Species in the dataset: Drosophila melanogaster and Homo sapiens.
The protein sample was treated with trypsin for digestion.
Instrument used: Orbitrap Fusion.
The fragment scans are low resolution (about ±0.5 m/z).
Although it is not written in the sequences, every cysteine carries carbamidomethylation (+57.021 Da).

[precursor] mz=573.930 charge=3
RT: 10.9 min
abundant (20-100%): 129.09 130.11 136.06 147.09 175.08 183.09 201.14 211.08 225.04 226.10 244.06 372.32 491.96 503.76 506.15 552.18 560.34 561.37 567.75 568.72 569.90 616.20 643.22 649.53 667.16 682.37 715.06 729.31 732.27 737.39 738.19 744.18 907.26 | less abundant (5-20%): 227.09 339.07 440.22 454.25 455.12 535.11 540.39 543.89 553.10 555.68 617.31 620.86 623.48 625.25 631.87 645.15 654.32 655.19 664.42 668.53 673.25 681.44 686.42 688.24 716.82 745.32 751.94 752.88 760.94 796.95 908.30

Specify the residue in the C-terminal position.
Lysine (K)

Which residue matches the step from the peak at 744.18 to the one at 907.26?
The spacing of 163.08 matches tyrosine (Y), whose residue mass is 163.06.

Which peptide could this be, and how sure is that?
EVQNENVYTHAQCK 0.99

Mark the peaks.
m/z 129.09: y1-H2O
m/z 136.06: imm(Y)
m/z 147.09: y1
m/z 201.14: a2
m/z 211.08: b2-H2O
m/z 339.07: b3-H2O
m/z 503.76: y8++
m/z 506.15: y4
m/z 625.25: y10++ or y5-H2O
m/z 643.22: y5
m/z 682.37: y11++
m/z 744.18: y6
m/z 745.32: y6 M+1
m/z 907.26: y7
m/z 908.30: y7 M+1